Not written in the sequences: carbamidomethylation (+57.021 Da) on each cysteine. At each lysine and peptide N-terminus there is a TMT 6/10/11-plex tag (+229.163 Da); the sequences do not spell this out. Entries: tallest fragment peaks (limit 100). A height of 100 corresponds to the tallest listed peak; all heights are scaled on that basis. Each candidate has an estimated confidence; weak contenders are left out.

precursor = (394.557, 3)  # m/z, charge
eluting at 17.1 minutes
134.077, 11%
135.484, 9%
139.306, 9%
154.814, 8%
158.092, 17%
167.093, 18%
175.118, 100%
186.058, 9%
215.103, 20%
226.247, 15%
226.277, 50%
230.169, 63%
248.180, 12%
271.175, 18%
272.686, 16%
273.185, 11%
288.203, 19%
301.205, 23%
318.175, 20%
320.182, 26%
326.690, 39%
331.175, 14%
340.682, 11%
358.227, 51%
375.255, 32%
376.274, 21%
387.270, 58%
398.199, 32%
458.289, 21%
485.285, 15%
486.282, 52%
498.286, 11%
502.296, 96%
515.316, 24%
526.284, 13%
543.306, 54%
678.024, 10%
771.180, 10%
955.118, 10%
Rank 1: AGQGHDVLR (99%)
Formula: C47[13C]4H85N16[15N]O15
Monoisotopic mass: 1180.6516 Da
Backbone bonds with an ion: 8 of 8
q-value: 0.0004
From protein: Docking protein 1 (DOK1, Q99704)
Location: 258-266
Assigned peaks: 158.092 = y1-NH3 | 175.118 = y1 | 215.103 = internal DV | 230.169 = whole tag | 271.175 = y2-NH3 | 288.203 = y2 | 301.205 = b1 | 320.182 = y5(2+) | 340.682 = b5(2+) | 358.227 = b2 | 387.270 = y3 | 398.199 = b6(2+) | 458.289 = a3 | 486.282 = b3 | 502.296 = y4 | 515.316 = a4 | 526.284 = b4-NH3 | 543.306 = b4

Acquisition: The sample under study is from Homo sapiens. Recorded for this sample: strain: SaOS-2; material: osteosarcoma cells; tmt mix: MST4 overexpression and empty vector control, three replicates each. Proteins were digested with trypsin. Spectra were acquired by HCD fragmentation; the instrument was Orbitrap Fusion.